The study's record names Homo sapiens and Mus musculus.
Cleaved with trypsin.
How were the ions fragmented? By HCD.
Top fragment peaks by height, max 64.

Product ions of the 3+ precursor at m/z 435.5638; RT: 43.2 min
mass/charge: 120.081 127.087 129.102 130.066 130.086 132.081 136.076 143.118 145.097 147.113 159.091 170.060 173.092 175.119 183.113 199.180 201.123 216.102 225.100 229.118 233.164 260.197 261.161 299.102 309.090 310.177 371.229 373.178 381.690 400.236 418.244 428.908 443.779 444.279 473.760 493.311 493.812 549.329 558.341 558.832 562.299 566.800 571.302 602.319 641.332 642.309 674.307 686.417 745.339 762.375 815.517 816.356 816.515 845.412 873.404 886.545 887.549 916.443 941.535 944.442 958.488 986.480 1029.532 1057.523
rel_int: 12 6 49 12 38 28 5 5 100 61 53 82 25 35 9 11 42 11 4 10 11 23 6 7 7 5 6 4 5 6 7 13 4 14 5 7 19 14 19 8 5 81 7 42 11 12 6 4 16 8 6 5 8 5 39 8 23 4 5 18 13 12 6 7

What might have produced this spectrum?
1) TAWRLDCAQLK: 99%

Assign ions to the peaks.
129.10 y1-H2O+; 130.09 y1-NH3+; 145.10 a2+; 147.11 y1+; 159.09 imm. W; 173.09 b2+; 260.20 y2+; 371.23 y3-NH3+; 473.76 y8++; 562.30 y5+; 566.80 y9++; 571.30 int WRLD; 602.32 y10++

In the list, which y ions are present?
y1, y2, y5, y8, y9 and y10.